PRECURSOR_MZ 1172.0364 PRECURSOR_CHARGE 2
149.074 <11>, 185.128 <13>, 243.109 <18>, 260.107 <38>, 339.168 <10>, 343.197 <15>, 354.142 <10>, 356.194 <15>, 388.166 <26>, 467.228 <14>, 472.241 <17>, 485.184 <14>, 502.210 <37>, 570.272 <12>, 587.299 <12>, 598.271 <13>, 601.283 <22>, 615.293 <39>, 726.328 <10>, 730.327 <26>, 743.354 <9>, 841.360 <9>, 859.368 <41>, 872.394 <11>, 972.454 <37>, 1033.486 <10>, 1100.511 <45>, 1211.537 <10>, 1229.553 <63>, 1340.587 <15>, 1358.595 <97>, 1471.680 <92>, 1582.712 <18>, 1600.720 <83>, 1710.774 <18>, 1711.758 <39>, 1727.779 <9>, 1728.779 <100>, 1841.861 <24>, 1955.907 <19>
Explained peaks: 185.13: y1 +R(+10.01), 343.20: y3 +SA, 472.24: y4 +E, 601.28: y5 +E, 730.33: y6 +E, 859.37: y7 +E, 972.45: y8 +L, 1100.51: y9 +Q, 1229.55: y10 +E, 1358.60: y11 +E, 1471.68: y12 +L, 1600.72: y13 +E, 1728.78: y14 +Q, 1841.86: y15 +I, 1955.91: y16 +N, 260.11: b2 +MQ, 388.17: b3 +Q, 502.21: b4 +N, 615.29: b5 +I, 743.35: b6 +Q, 872.39: b7 +E, 841.36: y7-H2O, 1211.54: y10-H2O, 1340.59: y11-H2O, 1582.71: y13-H2O, 1710.77: y14-H2O, 1711.76: y14-NH3, 1033.49: y17-H2O²⁺, 485.18: b4-NH3, 598.27: b5-NH3, 726.33: b6-NH3, 587.30: a5, 243.11: int(QN), 356.19: int(QNI)
Possible sequences:
#1 MQQNIQELEEQLEEEESAR(+10.01): 99%
Calculated monoisotopic mass: 2342.0572 Da
Error: +0.5 ppm
Intensity explained: 94%
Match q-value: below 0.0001
Taxon: Homo sapiens

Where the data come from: Species: Homo sapiens. Recorded for this sample: strain: PC-3; material: cells; extract: streptavidin pull-down of APEX-biotinylated proteins; silac mix: light empty-vector APEX control and heavy APEX-G3BP1. For digestion, trypsin was used. Spectra from Orbitrap Fusion Lumos, fragmentation method HCD.